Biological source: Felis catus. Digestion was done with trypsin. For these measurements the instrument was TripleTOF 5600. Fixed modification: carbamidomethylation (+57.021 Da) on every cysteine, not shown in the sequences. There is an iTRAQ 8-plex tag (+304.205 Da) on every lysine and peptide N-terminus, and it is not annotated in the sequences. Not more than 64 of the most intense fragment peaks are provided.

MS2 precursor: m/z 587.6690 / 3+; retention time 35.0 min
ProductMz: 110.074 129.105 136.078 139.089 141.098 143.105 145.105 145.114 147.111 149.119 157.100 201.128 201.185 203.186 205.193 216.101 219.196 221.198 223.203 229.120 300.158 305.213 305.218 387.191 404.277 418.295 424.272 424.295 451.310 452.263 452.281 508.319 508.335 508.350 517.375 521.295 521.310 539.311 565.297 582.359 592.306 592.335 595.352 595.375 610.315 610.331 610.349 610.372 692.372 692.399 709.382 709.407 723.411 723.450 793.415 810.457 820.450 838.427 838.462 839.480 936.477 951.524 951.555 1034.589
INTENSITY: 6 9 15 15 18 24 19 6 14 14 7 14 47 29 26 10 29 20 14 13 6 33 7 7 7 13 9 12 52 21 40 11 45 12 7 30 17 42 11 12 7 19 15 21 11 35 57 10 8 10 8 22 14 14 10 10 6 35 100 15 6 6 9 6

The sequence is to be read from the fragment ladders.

The precursor, m/z 587.6690 with charge state 3+, has neutral mass 1759.985 Da.

y ions in order from the C-terminus, measured from water plus a proton (19.018):
y1 451.310: +432.292 = K(+304.21)
y2 508.335: +57.025 = G
y3 595.375: +87.040 = S
y4 709.407: +114.032 = N
y5 810.457: +101.050 = T
Difference between MH+ and the last y ion: 950.54 = residues not identified by this step

We read the b series from the N-terminus, starting from a proton (1.007):
b1 452.281: +451.274 = F with the terminal +304.21
b2 539.311: +87.030 = S
b3 610.349: +71.038 = A
b5 838.462: +228.113 = a gap, perhaps D + L/I, or E + V, or M + P
b6 951.555: +113.093 = L/I

That gives FSA[228.113]LTNSGK; these steps do not settle the rest. Any L could be I.

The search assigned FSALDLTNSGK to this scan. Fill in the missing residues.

The gap of 228.113 is LD, calculated 228.111.
The whole peptide comes to 1759.993 Da, against 1759.985 measured.

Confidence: 99%
Explained peaks:
451.310 y1
508.335 y2
595.375 y3
709.407 y4
810.457 y5
452.281 b1
539.311 b2
610.349 b3
838.462 b5
951.555 b6
692.399 y4-NH3
521.310 b2-H2O
592.335 b3-H2O
820.450 b5-H2O
1034.589 b7-H2O
582.359 a3
305.213 whole tag